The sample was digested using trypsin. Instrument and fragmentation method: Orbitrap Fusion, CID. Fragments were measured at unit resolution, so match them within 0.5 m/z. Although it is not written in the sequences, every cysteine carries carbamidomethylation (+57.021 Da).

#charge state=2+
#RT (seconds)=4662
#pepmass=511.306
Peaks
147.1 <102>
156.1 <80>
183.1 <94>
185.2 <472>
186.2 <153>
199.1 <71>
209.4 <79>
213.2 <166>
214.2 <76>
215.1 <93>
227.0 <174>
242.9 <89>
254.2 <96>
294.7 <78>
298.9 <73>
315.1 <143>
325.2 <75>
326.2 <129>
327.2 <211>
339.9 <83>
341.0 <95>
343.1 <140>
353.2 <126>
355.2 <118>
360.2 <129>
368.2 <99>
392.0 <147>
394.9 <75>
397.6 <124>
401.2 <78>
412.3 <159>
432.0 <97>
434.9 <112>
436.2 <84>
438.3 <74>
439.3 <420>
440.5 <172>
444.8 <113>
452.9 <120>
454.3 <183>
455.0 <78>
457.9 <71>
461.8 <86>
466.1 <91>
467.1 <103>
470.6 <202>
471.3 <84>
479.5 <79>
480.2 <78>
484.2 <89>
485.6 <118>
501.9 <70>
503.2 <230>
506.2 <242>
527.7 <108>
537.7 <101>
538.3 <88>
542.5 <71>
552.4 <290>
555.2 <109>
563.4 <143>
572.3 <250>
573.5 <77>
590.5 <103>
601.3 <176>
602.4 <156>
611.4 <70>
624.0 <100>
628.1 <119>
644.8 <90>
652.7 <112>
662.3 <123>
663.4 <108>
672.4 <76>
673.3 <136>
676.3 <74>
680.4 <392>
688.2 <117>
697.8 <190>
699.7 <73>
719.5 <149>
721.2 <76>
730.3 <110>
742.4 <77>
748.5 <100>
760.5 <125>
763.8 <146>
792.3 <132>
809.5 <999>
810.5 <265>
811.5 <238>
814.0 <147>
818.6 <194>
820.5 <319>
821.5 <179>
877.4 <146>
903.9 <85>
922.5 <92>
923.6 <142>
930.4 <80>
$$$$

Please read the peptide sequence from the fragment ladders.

For the precursor at m/z 511.306 in charge state 2+, the neutral mass is 1020.597 Da.

y series, C-terminal end first, starting from the mass of water plus a proton (19.018):
y1 156.1: +137.1 = H
y2 227.0: +70.9 = A
y3 326.2: +99.2 = V
y4 439.3: +113.1 = L/I
y5 552.4: +113.1 = L/I
y6 680.4: +128.0 = K/Q
y7 809.5: +129.1 = E
y8 922.5: +113.0 = L/I
Interval from the last y ion to the full peptide (MH+): 99.1 = V

Peptide matched to the spectrum: VLEQLIVAH, computed mass 1020.597 Da. The steps do not tell L from I or K from Q, so the letters chosen there are not shown by the ladders.

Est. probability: 99%
Annotation:
156.1  y1
185.2  a2
213.2  b2
227.0  y2
326.2  y3
439.3  y4
440.5  y4 isotope
552.4  y5
680.4  y6
809.5  y7
810.5  y7 isotope
922.5  y8